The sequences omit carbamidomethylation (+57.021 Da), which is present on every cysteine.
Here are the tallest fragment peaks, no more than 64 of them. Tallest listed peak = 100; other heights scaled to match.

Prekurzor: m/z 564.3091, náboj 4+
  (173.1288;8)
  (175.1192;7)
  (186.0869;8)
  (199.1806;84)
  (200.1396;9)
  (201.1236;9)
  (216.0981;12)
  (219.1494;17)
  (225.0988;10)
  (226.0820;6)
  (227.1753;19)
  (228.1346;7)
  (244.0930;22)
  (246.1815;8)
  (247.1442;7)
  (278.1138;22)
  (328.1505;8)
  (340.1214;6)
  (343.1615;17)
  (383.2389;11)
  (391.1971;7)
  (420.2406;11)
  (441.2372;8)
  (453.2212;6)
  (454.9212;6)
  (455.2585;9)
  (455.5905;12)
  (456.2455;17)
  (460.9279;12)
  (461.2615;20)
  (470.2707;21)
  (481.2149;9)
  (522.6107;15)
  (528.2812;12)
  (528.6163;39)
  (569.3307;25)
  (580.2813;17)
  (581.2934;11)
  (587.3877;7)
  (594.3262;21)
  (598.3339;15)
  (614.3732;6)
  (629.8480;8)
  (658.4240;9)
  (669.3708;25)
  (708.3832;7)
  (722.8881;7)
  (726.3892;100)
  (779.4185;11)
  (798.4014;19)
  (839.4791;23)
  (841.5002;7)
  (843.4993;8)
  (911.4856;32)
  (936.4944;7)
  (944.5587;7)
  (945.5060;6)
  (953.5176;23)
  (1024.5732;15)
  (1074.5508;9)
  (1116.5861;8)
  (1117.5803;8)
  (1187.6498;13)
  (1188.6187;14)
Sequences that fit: {"IINEVKPTEIYNLGAQSHVK isolated at M+1": "80%", "another sequence or form": "20%"}
Neutral mass: 2253.207 Da (M+1 peak)
Fragment matches: y2 at 246.1815, y3 at 383.2389, y4 at 470.2707, y5 at 598.3339, y6 at 669.3708, y7 at 726.3892, y8 at 839.4791, y8(2+) at 420.2406, y9 at 953.5176, y10 at 1116.5861, b2 at 227.1753, b5 at 569.3307, b9 at 1024.5732, y5-NH3 at 581.2934, y7-H2O at 708.3832, y9-NH3 at 936.4944, a2 at 199.1806, internal-IN-CO at 200.1396, internal-QS at 216.0981, internal-SH at 225.0988, internal-NE-H2O at 226.0820, internal-IN at 228.1346, internal-NE at 244.0930, internal-YN at 278.1138, internal-PTE at 328.1505, internal-NEV at 343.1615, internal-IYN at 391.1971, internal-PTEI at 441.2372, internal-INEV at 456.2455, y10+i at 1117.5803

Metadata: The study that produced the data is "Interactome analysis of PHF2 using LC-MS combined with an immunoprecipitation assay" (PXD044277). This one is from Homo sapiens. Digestion: trypsin. MS/MS on Q Exactive, fragmentation by HCD.